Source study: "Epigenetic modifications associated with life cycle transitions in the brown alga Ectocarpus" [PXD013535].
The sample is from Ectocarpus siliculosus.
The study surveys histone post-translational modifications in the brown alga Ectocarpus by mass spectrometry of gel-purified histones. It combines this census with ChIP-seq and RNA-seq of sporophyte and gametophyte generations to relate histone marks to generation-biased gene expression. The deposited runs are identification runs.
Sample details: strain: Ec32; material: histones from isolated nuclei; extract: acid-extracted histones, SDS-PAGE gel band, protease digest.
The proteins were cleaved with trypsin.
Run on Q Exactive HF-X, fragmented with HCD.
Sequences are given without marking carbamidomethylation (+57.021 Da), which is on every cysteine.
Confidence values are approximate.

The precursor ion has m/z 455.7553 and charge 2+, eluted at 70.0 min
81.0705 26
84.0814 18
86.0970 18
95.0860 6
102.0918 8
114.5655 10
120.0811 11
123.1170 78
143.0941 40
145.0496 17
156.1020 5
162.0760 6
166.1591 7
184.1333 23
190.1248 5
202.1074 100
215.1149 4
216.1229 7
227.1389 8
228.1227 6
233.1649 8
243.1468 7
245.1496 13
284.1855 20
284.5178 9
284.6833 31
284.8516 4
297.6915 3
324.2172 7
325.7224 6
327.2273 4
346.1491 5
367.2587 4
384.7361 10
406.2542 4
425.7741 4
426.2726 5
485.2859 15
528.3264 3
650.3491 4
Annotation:
650.35 y6
243.15 b2-H2O
233.16 a2
84.08 K-NH3 immonium
86.10 L/I immonium
120.08 F immonium
ID: LFDFGLAK 0.60 or anything else 0.40
Observed mass: 909.496 Da